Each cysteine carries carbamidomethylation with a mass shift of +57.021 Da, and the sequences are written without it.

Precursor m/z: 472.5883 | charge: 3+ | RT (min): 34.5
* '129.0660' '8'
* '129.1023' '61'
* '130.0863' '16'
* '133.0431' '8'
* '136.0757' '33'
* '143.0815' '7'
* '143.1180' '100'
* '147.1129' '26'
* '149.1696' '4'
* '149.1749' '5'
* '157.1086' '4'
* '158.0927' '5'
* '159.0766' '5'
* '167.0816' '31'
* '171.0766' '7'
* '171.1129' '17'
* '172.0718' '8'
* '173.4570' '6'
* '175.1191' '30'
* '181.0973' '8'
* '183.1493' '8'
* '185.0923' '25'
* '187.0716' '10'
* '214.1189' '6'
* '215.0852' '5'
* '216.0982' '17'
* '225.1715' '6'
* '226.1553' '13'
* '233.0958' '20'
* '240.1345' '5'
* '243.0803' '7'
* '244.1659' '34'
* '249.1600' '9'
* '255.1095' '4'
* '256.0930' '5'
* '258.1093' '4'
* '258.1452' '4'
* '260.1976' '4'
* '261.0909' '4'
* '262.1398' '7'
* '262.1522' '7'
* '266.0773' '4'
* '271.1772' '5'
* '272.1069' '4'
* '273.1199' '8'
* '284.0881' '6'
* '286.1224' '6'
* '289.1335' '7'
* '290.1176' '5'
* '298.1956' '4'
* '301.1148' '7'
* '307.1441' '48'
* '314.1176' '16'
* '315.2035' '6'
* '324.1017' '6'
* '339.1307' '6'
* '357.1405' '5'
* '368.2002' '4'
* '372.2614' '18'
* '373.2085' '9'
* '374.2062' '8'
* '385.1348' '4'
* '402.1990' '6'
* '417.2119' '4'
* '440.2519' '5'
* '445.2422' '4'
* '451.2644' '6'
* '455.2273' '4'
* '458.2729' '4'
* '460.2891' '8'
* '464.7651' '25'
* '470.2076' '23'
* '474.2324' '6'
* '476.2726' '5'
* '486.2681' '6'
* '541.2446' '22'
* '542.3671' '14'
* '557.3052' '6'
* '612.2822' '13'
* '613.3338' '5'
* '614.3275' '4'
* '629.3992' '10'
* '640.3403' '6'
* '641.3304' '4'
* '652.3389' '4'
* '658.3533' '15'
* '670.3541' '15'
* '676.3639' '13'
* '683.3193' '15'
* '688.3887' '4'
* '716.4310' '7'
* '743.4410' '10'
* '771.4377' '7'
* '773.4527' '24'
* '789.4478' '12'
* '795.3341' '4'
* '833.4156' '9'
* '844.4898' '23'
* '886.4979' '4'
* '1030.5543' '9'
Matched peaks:
143.12 → a2
129.10 → y1-H2O
244.17 → y2
147.11 → y1
773.45 → y8
844.49 → y9
372.26 → y3
171.11 → b2
216.10 → internal-AGS
130.09 → y1-NH3
542.37 → y5
226.16 → y2-H2O
629.40 → y6
1030.55 → y11
273.12 → internal-TNG
716.43 → y7
301.11 → internal-NGE
315.20 → y6(2+)
240.13 → internal-SGI-H2O
258.15 → internal-SGI
255.11 → internal-TNG-H2O
258.11 → internal-GEA
Ranked matches:
1) GITNGEAGSSGIKPK, probability 0.99
Modified residues: none | Matched intensity: 37% | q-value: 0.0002 | Source protein: Autotransporter beta-domain protein (HMPREF0397_0697, D5RBW2) | Protein positions: 1482-1496 | Measured neutral mass: 1414.743 Da | Residues whose order the peaks leave open: G1-I2, T3-N4, G5-E6, G11-I12
Probably mixed in: EMAAAYCK (2+, m/z 472.20): b2 261.09, y2 307.14, y3 470.21, y4 541.24, y5 612.28, y6 683.32

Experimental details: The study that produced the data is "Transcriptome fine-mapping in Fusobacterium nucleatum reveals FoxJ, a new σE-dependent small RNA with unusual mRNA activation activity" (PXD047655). Sample species: Fusobacterium nucleatum subsp. nucleatum ATCC 23726. Recorded for this sample: strain: ATCC 23726; material: cells; genome: NZ_CP028109.1. Enzyme used for proteolysis: trypsin. Spectra were recorded on Orbitrap Fusion using HCD fragmentation.